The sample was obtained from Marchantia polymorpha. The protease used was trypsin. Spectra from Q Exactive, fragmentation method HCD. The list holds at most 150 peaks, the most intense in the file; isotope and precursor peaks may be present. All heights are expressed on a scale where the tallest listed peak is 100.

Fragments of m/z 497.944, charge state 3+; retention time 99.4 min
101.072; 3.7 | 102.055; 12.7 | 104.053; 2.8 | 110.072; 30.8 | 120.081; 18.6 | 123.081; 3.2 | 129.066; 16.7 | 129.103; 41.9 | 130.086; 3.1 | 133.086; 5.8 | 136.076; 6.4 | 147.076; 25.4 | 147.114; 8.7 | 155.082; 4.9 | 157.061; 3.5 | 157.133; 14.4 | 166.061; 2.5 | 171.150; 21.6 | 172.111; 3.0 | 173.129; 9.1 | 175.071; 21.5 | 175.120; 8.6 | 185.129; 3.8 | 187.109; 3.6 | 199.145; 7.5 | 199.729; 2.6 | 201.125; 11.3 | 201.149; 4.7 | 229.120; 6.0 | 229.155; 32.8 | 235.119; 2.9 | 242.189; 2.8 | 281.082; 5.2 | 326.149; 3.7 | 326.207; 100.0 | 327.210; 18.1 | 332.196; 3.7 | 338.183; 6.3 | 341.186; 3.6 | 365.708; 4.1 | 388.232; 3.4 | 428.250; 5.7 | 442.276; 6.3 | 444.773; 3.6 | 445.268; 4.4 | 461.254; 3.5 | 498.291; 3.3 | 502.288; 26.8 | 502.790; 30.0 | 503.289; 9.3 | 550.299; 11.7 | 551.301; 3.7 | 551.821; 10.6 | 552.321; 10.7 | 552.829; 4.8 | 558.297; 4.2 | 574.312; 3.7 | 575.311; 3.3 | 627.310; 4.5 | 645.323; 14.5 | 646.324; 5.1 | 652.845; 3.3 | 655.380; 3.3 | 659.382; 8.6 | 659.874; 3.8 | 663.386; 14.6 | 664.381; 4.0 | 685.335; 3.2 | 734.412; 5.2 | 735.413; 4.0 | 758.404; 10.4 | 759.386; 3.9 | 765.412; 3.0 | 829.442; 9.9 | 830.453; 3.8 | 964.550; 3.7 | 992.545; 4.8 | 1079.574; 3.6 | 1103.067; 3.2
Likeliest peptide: SSGGLKDLAISHPPL
Est. probability: 99%
PTMs: none
Theoretical neutral mass: 1490.8093 Da
Bond coverage: 7 of 14
From protein: glutamine--fructose-6-phosphate transaminase (isomerizing) (AXG93_1587s1310, A0A176WP27)
Protein positions: 52-66
Taxon: Marchantia polymorpha
Measured neutral mass: 1490.810 Da
Order not shown by the fragments: G3-D7, S11-H12, P14-L15
Ions assigned: y3+ (326.207), y2+ (229.155), imm(H) (110.072), a2+ (147.076), b2+ (175.071), y3+ 13C (327.210), y6+ (663.386), b7+ (645.323), internal LA-CO (157.133), y5+ (550.299), internal IS (201.125), b8+ (758.404), b9+ (829.442), internal IS-CO (173.129), y13++ (659.382), internal ISH (338.183), internal DL (229.120), internal KDLA (428.250), b7+ 13C (646.324), b7-H2O+ (627.310), internal LA (185.129), y5+ 13C (551.301), y6++ (332.196), b2-H2O+ (157.061), internal HP (235.119)